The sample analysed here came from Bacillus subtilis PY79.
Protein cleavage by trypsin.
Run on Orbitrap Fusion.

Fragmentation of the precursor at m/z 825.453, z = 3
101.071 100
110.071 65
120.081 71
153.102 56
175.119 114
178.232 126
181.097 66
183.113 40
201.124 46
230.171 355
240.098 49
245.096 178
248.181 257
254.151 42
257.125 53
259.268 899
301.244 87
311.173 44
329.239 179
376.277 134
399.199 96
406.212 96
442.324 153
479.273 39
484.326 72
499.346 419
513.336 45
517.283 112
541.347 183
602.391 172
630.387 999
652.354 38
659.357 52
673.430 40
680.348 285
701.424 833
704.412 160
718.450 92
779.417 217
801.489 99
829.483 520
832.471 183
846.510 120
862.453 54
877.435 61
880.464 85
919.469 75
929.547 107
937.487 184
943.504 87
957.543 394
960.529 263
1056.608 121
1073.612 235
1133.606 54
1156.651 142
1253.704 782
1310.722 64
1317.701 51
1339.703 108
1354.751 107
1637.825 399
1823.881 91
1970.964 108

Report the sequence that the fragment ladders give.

At charge 3+, a precursor m/z of 825.453 gives a neutral mass of 2473.337 Da.

y series, C-terminal residue first, counted from water plus a proton (19.018):
y1 175.119: +156.101 = R
y ion 484.326: +309.207 = an unassigned stretch
y ion 541.347: +57.021 = G
y ion 704.412: +163.065 = Y
y ion 832.471: +128.059 = Q
y ion 960.529: +128.058 = Q
y ion 1073.612: +113.083 = L/I
y ion 1317.701: +244.089 = a gap that could be D + E, or M(+15.99) + P
How far from the last y ion to MH+? 1156.64 = an unassigned stretch

The b series is read from the N-terminus and starts from a proton (1.007):
b1 329.239: +328.232 = V with the terminal +229.16
b2 442.324: +113.085 = L/I
b3 499.346: +57.022 = G
b4 630.387: +131.041 = M
b5 701.424: +71.037 = A
b6 829.483: +128.059 = Q
b7 957.543: +128.060 = Q
b8 1056.608: +99.065 = V

Joining the ladders at b 1056.608 and y 1317.701: 101.04 = T

These steps get as far as [TMT6plex]-VLGMAQQVT[244.089 Da]LQQYG[309.207 Da]R, leaving the gaps open. L stands for leucine or isoleucine, which have the same mass.

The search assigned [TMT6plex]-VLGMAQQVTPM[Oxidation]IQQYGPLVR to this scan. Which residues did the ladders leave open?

PM[Oxidation] accounts for the 244.089 gap (calc. 244.088).
PLV accounts for the 309.207 gap (calc. 309.205).
Calculated mass 2473.339 Da; observed 2473.337 Da.

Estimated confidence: 0.99
What each peak is:
101.071 Imm-Q
175.119 y(1)
183.113 internal VT-H2O
201.124 internal VT
230.171 whole tag
245.096 internal PM[Oxidation]
257.125 internal QQ
301.244 a(1)
329.239 b(1)
442.324 b(2)
484.326 y(4)
499.346 b(3)
541.347 y(5)
602.391 a(4)
630.387 b(4)
659.357 y(11)(2+)
673.430 a(5)
701.424 b(5)
704.412 y(6)
801.489 a(6)
829.483 b(6)
832.471 y(7)
929.547 a(7)
943.504 y(8)-NH3
957.543 b(7)
960.529 y(8)
1056.608 b(8)
1073.612 y(9)
1156.651 y(10)-CH4SO
1253.704 y(11)-CH4SO
1317.701 y(11)
1354.751 y(12)-CH4SO